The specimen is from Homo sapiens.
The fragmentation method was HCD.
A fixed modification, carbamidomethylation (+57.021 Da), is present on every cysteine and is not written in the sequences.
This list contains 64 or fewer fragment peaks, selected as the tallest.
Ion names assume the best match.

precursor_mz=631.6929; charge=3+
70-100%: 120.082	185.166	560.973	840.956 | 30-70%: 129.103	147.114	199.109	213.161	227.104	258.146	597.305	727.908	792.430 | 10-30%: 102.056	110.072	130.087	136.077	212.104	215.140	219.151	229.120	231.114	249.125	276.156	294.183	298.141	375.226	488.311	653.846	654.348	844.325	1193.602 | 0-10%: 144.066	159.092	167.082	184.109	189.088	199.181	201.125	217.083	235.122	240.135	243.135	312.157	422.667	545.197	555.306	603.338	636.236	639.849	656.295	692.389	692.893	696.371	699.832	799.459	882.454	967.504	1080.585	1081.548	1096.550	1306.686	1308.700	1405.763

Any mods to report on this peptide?
Negative.

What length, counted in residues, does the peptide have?
Residue count: 16.

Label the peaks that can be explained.
147.114: y1 +K, 276.156: y2 +E, 375.226: y3 +V, 488.311: y4 +L, 603.338: y5 +D, 799.459: y7 +PV, 692.389: y11^2, 727.908: y12^2 +A, 792.430: y13^2 +E, 840.956: y14^2 +P, 560.973: y14^3, 213.161: b2 +VL, 1405.763: b12, 129.103: y1-H2O, 130.087: y1-NH3, 258.146: y2-H2O, 185.166: a2, 298.141: internal-PEA, 312.157: internal-PVD, 696.371: internal-PEALER, 102.056: imm(E), 159.092: imm(W), 692.893: y11^2 iso1

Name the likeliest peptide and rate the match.
VLPEALERWPVDLVEK (confidence 99%)